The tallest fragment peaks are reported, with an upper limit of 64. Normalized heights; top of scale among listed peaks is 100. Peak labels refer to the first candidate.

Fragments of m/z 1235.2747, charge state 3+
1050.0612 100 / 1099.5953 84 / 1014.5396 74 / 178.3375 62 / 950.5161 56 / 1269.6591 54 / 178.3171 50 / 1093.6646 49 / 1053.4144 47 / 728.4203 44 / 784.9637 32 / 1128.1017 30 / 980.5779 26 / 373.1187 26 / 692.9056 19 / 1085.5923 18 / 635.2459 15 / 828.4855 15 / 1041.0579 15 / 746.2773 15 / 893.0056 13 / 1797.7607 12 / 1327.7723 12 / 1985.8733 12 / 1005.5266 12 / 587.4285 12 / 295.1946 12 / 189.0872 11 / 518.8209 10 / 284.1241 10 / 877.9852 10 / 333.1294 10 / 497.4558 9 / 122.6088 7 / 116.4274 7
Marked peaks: 1053.4144 -> y10, 587.4285 -> b1, 980.5779 -> b4, 1093.6646 -> b5, 1327.7723 -> b7, 692.9056 -> b8^2, 728.4203 -> b9^2, 784.9637 -> b10^2, 828.4855 -> b11^2, 893.0056 -> b12^2, 950.5161 -> b13^2, 1014.5396 -> b14^2, 1050.0612 -> b15^2, 1099.5953 -> b16^2, 1128.1017 -> b17^2, 1269.6591 -> b20^2, 189.0872 -> y2-18, 1005.5266 -> b14-18^2, 1041.0579 -> b15-18^2, 284.1241 -> int. PAD, 373.1187 -> int. PC(+57.02)D
ID: (+229.16)-K(+229.16)YTELPHGAISEDQAVGPADIPC(+57.02)DSTGQTST (99%)
PTMs: a TMT 6/10/11-plex tag on the N-terminus, a TMT 6/10/11-plex tag on K1 and carbamidomethylation on C23
Formula: C152[13C]8H253N39[15N]2O57S
Calculated mass: 3702.8089 Da
Precursor mass error: -1.8 ppm
Matched intensity: 75%
Protein: dCTP pyrophosphatase 1 (DCTPP1, Q9H773)
Protein's organism: Homo sapiens
Neutral mass: 3702.802 Da
Stretches of unproven order: Y2-E4, P6-H7, P18-D20, P22-T31

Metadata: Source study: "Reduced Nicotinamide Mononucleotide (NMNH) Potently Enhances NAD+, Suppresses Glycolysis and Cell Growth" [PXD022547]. The specimen is from Homo sapiens. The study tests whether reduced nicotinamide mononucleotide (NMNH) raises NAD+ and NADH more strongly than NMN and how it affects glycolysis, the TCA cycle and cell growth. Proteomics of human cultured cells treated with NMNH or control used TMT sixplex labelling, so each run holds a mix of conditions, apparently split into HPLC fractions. Recorded for this sample: material: cultured cells. The protease used was trypsin. Data were collected with HCD fragmentation on Orbitrap Fusion Lumos.